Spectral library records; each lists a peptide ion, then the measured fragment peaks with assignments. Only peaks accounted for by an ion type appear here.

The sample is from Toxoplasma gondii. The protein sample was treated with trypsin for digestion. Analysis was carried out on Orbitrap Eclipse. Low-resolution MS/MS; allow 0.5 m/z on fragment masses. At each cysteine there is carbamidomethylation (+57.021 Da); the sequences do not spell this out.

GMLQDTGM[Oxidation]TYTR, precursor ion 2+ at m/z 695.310
161.1 30 a2
175.1 22 y1
189.1 58 b2
276.1 13 y2
302.2 32 b3
439.3 18 y3
540.5 40 y4
646.2 37 b6
687.4 20 y5
744.4 49 y6
845.5 45 y7
846.5 30 y7 M+1
942.6 14 y8-H2O
960.5 100 y8
961.6 51 y8 M+1
1088.6 49 y9
1089.5 31 y9 M+1
Chance of being right: 99%

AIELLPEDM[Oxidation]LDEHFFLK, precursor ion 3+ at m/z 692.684
120.1 32 immonium F
129.1 8 y1-H2O
130.1 8 y1-NH3
147.1 8 y1
157.1 48 a2
185.1 27 b2
243.2 13 y2-NH3
314.2 23 b3
407.4 8 y3
427.2 13 b4
769.1 100 y12 2+
825.7 20 y13 2+
935.6 11 y7
Chance of being right: 99%

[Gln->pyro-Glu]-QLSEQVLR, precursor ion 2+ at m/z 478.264
84.0 30 a1
86.1 100 immonium L/I
157.1 13 y1-H2O
175.1 61 y1
197.1 17 a2
225.1 11 b2
288.2 49 y2
294.2 10 b3-H2O
312.1 10 b3
387.3 51 y3
388.2 11 y3 M+1
441.2 15 b4
498.3 10 y4-NH3
515.4 50 y4
516.3 22 y4 M+1
644.4 26 y5
731.4 17 y6
Chance of being right: 99%

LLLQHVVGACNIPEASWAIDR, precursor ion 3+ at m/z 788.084
175.1 16 y1
199.2 18 a2
227.2 16 b2
474.3 9 y4
522.9 25 y9 2+
603.4 14 b11 2+
643.4 7 y5-NH3
660.4 11 y5
687.5 7 b6-NH3
704.5 15 b6
747.6 19 y6
803.6 22 b7
804.6 9 b7 M+1
818.5 22 y7
819.5 10 y7 M+1
870.6 7 y16-H2O 2+
931.8 18 b9
947.6 9 y8
1026.6 8 y9-H2O
1044.6 100 y9
1045.7 58 y9 M+1
1091.7 7 b10
1205.7 14 b11
1318.8 8 b12
Chance of being right: 99%